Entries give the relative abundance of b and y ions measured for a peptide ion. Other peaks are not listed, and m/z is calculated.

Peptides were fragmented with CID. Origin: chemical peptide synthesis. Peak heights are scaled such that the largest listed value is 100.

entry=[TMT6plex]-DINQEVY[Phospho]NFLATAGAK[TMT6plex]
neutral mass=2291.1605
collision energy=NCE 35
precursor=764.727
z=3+
Product m/z, Abund, annotation
376.276, 54, y1+
430.774, 2, y7++
447.313, 23, y2+
458.281, 2, b2+
504.334, 100, y3+
561.329, 3, y9++
572.324, 2, b3+
575.371, 13, y4+
676.419, 14, y5+
682.844, 5, y10++
700.383, 17, b4+
732.378, 24, y11++
747.456, 49, y6+
796.900, 2, y12++
829.425, 4, b5+
860.540, 7, y7+
917.951, 2, y14++
928.494, 3, b6+
974.493, 2, y15++
1171.523, 1, b7+
1285.566, 2, b8+
1432.635, 2, b9+
1545.719, 1, b10+

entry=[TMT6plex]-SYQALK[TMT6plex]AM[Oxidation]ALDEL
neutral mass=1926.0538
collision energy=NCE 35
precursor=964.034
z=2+
Product m/z, Abund, annotation
317.202, 2, b1+
480.266, 4, b2+
575.355, 20, b6++
608.324, 9, b3+
610.874, 20, b7++
679.361, 9, b4+
684.391, 17, b8++
707.328, 2, y6+
719.910, 11, b9++
776.452, 22, b10++
778.365, 4, y7+
792.445, 17, b5+
805.937, 10, y12++
833.966, 72, b11++
898.487, 100, b12++
1135.623, 6, y8+
1149.703, 10, b6+
1220.740, 6, b7+
1248.707, 4, y9+
1319.744, 2, y10+
1367.776, 1, b8+
1447.803, 2, y11+

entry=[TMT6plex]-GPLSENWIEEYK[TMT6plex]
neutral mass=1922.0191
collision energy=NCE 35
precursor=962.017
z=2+
Product m/z, Abund, annotation
287.192, 7, b1+
376.276, 100, y1+
384.244, 3, b2+
497.328, 35, b3+
539.339, 66, y2+
548.797, 4, y6++
584.361, 30, b4+
605.819, 14, y7++
668.382, 79, y3+
670.340, 6, y8++
713.403, 61, b5+
770.398, 3, y10++
797.424, 77, y4+
818.925, 39, y11++
827.446, 89, b6+
910.508, 69, y5+
1013.525, 55, b7+
1096.588, 34, y6+
1126.609, 56, b8+
1210.631, 48, y7+
1255.652, 72, b9+
1339.673, 20, y8+
1384.695, 68, b10+
1426.705, 32, y9+
1539.789, 6, y10+
1547.758, 54, b11+
1636.842, 14, y11+

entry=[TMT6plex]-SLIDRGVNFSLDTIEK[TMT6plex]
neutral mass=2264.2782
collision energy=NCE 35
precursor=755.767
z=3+
Product m/z, Abund, annotation
317.202, 4, b1+
376.276, 21, y1+
407.753, 4, b5++
430.286, 3, b2+
436.264, 1, b6++
485.798, 2, b7++
505.318, 23, y2+
543.370, 13, b3+
591.334, 3, y8++
616.353, 11, b9++
618.402, 13, y3+
648.356, 4, y9++
658.397, 25, b4+
659.869, 21, b10++
716.411, 16, b11++
719.450, 71, y4+
726.401, 3, y11++
773.925, 100, b12++
804.451, 38, y12++
814.498, 1, b5+
824.449, 17, b13++
834.477, 17, y5+
861.965, 2, y13++
871.520, 5, b6+
880.991, 20, b14++
918.507, 4, y14++
945.512, 27, b15++
947.561, 5, y6+
970.588, 3, b7+
975.049, 9, y15++
1034.593, 8, y7+
1084.631, 2, b8+
1181.661, 2, y8+
1318.732, 2, b10+
1451.794, 2, y11+

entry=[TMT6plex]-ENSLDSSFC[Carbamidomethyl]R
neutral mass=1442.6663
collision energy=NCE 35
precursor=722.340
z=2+
Product m/z, Abund, annotation
335.150, 1, y2+
359.213, 8, b1+
473.256, 6, b2+
482.218, 2, y3+
560.288, 8, b3+
569.250, 3, y4+
656.282, 99, y5+
673.372, 10, b4+
771.309, 11, y6+
788.399, 100, b5+
875.431, 6, b6+
884.393, 4, y7+
962.463, 9, b7+
971.425, 6, y8+
1085.468, 11, y9+
1109.531, 7, b8+
1269.562, 6, b9+

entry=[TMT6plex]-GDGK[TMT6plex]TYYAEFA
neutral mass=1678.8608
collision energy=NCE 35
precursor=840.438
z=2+
Product m/z, Abund, annotation
402.219, 16, b2+
459.240, 2, b3+
540.808, 9, b6++
600.266, 1, y5+
622.340, 29, b7++
639.832, 1, y9++
657.858, 26, b8++
722.380, 100, b9++
763.330, 2, y6+
795.914, 49, b10++
816.498, 2, b4+
1080.609, 2, b6+
1243.672, 1, b7+
1278.657, 11, y9+
1314.709, 1, b8+

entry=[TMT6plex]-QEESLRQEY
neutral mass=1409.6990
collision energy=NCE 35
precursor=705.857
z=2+
Product m/z, Abund, annotation
358.229, 16, b1+
439.182, 3, y3+
487.271, 73, b2+
550.799, 15, b7++
595.283, 6, y4+
615.320, 100, b8++
616.314, 46, b3+
795.400, 35, y6+
816.430, 29, b5+
924.442, 28, y7+
972.531, 9, b6+
1053.485, 28, y8+
1100.590, 1, b7+

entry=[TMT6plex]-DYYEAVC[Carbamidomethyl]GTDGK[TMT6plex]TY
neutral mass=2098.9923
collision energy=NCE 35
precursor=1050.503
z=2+
Product m/z, Abund, annotation
345.197, 13, b1+
508.260, 15, b2+
640.387, 3, y3+
671.324, 21, b3+
697.408, 100, y4+
800.366, 54, b4+
812.435, 11, y5+
871.404, 61, b5+
909.443, 45, b12++
913.483, 6, y6+
959.966, 14, b13++
970.472, 80, b6+
1130.503, 63, b7+
1187.524, 6, b8+
1229.603, 24, y9+
1288.572, 5, b9+
1300.641, 32, y10+
1403.599, 74, b10+
1429.683, 13, y11+
1460.620, 2, b11+
1592.746, 9, y12+
1755.810, 10, y13+

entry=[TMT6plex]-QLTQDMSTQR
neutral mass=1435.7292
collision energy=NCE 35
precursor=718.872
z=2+
Product m/z, Abund, annotation
303.178, 1, y2+
358.229, 18, b1+
404.225, 2, y3+
433.195, 1, y7++
471.313, 11, b2+
491.257, 4, y4+
540.261, 2, y9++
572.361, 8, b3+
622.298, 94, y5+
700.419, 29, b4+
737.325, 6, y6+
815.446, 100, b5+
865.383, 5, y7+
946.487, 14, b6+
966.431, 21, y8+
1033.519, 8, b7+
1079.515, 25, y9+
1134.566, 4, b8+
1262.625, 9, b9+

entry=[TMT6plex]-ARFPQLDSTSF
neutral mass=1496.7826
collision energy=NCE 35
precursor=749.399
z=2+
Product m/z, Abund, annotation
253.118, 2, y2+
301.207, 1, b1+
415.248, 7, b5++
441.198, 2, y4+
457.308, 8, b2+
471.790, 5, b6++
529.303, 100, b7++
572.819, 10, b8++
604.377, 3, b3+
623.343, 12, b9++
666.859, 15, b10++
829.488, 4, b5+
894.420, 4, y8+
942.572, 4, b6+
1041.489, 3, y9+
1057.599, 6, b7+
1144.631, 3, b8+
1197.590, 2, y10+
1245.679, 2, b9+